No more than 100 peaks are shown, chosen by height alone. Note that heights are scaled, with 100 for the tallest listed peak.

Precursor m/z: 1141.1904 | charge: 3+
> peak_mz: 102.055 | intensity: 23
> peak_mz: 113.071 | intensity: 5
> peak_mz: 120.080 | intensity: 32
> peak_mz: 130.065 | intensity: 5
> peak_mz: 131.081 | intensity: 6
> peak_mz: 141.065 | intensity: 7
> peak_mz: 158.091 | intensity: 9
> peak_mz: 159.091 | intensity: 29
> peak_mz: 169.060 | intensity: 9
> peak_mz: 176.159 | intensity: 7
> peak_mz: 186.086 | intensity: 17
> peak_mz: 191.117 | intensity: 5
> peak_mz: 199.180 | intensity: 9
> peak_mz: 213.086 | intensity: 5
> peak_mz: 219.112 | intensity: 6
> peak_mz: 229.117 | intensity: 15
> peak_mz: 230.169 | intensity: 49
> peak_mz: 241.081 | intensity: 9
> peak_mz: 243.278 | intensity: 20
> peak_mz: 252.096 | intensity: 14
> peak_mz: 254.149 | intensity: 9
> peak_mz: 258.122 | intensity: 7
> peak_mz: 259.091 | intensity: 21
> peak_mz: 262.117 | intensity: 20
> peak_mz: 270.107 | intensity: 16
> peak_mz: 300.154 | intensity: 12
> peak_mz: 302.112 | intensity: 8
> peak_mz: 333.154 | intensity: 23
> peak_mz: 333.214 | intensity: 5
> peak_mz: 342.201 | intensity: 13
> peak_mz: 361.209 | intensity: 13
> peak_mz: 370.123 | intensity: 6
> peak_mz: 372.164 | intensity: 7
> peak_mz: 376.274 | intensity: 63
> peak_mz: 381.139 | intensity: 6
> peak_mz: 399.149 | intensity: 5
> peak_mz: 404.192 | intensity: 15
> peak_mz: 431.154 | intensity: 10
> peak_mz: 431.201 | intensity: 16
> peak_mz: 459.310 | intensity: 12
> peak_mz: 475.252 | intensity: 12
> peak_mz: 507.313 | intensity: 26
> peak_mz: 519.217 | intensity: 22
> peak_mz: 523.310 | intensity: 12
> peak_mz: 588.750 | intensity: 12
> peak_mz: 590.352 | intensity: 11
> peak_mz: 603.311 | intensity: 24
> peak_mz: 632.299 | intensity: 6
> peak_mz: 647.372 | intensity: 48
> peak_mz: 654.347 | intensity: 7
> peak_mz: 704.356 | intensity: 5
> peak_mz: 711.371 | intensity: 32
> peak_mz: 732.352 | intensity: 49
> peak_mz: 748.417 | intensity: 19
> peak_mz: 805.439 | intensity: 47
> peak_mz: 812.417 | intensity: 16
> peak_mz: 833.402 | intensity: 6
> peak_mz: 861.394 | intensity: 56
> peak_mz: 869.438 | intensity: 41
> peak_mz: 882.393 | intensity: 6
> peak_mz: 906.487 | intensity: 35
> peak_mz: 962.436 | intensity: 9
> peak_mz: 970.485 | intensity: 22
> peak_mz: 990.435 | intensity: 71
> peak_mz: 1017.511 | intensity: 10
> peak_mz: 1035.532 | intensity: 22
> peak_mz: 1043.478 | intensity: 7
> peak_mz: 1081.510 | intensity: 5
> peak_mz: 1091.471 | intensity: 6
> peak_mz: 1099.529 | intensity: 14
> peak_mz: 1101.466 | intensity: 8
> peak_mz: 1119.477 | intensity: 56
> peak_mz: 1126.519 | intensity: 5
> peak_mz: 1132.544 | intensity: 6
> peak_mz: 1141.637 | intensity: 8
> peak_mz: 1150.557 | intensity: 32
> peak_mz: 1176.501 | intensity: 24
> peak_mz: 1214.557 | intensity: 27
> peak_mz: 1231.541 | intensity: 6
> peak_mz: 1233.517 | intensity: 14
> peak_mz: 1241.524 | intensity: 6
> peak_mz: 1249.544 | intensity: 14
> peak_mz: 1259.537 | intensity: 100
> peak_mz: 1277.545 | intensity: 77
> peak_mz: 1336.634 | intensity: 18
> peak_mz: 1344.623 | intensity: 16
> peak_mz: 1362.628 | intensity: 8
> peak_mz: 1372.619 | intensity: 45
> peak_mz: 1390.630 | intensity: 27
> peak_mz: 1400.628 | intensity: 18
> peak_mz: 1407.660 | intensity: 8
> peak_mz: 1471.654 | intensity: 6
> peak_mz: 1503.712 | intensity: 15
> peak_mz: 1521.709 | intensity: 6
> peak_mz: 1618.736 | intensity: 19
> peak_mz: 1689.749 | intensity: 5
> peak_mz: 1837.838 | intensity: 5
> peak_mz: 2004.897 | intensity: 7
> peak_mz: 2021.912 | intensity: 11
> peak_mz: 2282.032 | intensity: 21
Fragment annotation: 376.274 (y1); 507.313 (y2); 654.347 (y3); 711.371 (y4); 812.417 (y5); 869.438 (y6); 970.485 (y7); 1099.529 (y8); 1214.557 (y9); 1400.628 (y10); 361.209 (b1); 475.252 (b2); 603.311 (b3); 732.352 (b4); 861.394 (b5); 990.435 (b6); 1119.477 (b7); 1176.501 (b8); 1277.545 (b9); 1390.630 (b10); 1503.712 (b11); 1618.736 (b12); 2021.912 (b16); 590.352 (y3-CH4SO); 647.372 (y4-CH4SO); 748.417 (y5-CH4SO); 805.439 (y6-CH4SO); 906.487 (y7-CH4SO); 1035.532 (y8-CH4SO); 1081.510 (y8-H2O); 1150.557 (y9-CH4SO); 1336.634 (y10-CH4SO); 1521.709 (y12-CH4SO); 1101.466 (b7-H2O); 1259.537 (b9-H2O); 1372.619 (b10-H2O); 2004.897 (b16-NH3); 333.214 (a1); 704.356 (a4); 833.402 (a5); 962.436 (a6); 1249.544 (a9); 1362.628 (a10); 158.091 (int(NA-CO)); 186.086 (int(NA)); 191.117 (int(AF-CO)); 219.112 (int(AF)); 229.117 (int(ID)); 241.081 (int(EE-H2O)); 258.122 (int(AW)); 259.091 (int(EE)); 262.117 (int(FN)); 300.154 (int(IDA)); 302.112 (int(WD)); 333.154 (int(AFN)); 342.201 (int(IID)); 372.164 (int(NAW)); 404.192 (int(AFNA)); 431.154 (int(WDE)); 102.055 (E immonium); 120.080 (F immonium); 159.091 (W immonium); 230.169 (cleaved tag)
Rank 1: (tmt)-MNQEEEEGTIIDAFNAWDETGTGM(ox)MK(tmt)
Estimated probability: 50%
Lower-ranked matches: (tmt)-MNQEEEEGTIIDAFNAWDETGTGMM(ox)K(tmt) (45%)
Localization is not certain.
From protein: EF-hand domain-containing protein (NEMVEDRAFT_v1g209417, A7SAV1)
Location: 91-116
Organism: Nematostella vectensis
Precursor neutral mass: 3420.549 Da

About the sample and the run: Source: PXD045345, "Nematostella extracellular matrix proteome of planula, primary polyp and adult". organism=Nematostella vectensis. Conditions of this sample: material: decellularized mesoglea (extracellular matrix). Enzymatic digestion was performed using trypsin. The instrument used was Q Exactive.